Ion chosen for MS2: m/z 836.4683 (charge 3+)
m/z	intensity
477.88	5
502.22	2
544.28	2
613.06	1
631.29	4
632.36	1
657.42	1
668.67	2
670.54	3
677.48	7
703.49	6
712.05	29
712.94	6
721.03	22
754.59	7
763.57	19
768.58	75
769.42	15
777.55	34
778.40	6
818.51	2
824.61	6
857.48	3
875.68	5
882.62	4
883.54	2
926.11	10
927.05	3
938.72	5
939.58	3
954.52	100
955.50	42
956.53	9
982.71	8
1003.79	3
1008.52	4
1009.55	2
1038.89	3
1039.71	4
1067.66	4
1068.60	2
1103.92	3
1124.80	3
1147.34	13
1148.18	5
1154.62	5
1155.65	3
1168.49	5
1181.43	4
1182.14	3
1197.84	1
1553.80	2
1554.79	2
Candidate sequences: {"LTSELITHIC[Carbamidomethyl]K[Carbamidomethyl]SLPLLENQIK": "fair, 70%", "LTSELITH[Carbamidomethyl]IC[Carbamidomethyl]KSLPLLENQIK": "speculative, 15%"}
Neutral mass: 2506.383 Da
Peak annotations, assuming the first:
mz,ion
954.52,y8
768.58,b13-H2O 2+
955.50,y8 13C
777.55,b13 2+
712.05,b12-H2O 2+
721.03,b12 2+
1147.34,y19 2+
926.11,y15 2+
982.71,y16 2+
677.48,b11 2+
1154.62,y10
875.68,y14 2+
477.88,y8 2+
1168.49,b10
1181.43,b20 2+
1067.66,y9
631.29,y5
882.62,b15 2+
1008.52,b9
1124.80,b19 2+
1003.79,b17 2+
670.54,y11 2+
1103.92,y18 2+
857.48,y7
1155.65,y10 13C
502.22,y4
1009.55,b9 13C
1553.80,b13
1068.60,y9 13C
1554.79,b13 13C
544.28,b5
657.42,b6
632.36,y5 13C

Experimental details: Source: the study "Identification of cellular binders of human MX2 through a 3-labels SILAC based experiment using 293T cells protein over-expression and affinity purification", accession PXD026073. Sample organism: Homo sapiens. Experimental condition: strain: 293T; material: cell lysate; extract: streptavidin affinity purification. Protein cleavage by trypsin. The instrument was LTQ Orbitrap Velos. The fragment scans are low resolution (about ±0.5 m/z).